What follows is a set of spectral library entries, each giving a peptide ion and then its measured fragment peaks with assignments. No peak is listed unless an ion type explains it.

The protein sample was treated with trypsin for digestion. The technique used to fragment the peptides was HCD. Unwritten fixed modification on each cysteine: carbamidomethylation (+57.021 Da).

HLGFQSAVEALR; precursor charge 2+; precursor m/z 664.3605
101.071 10 Imm-Q
102.055 4 Imm-E
110.071 100 Imm-H
120.081 25 Imm-F
143.118 15 int LG-CO
158.092 3 y(1)-NH3
171.113 4 int LG
175.119 17 y(1)
185.128 3 int AL
223.155 73 a(2)
251.150 73 b(2)
290.160 10 b(3)-H2O
308.171 6 b(3)
359.239 7 y(3)
427.244 3 a(4)
455.238 4 b(4)
488.282 3 y(4)
583.296 3 b(5)
587.352 3 y(5)
655.354 8 precursor-H2O++
658.389 5 y(6)
745.419 13 y(7)
856.453 3 y(8)-NH3
873.479 9 y(8)
1020.546 8 y(9)
1060.545 2 y(10)-NH3
1077.566 72 y(10)
1190.651 20 y(11)
Reliability: very strong, 99%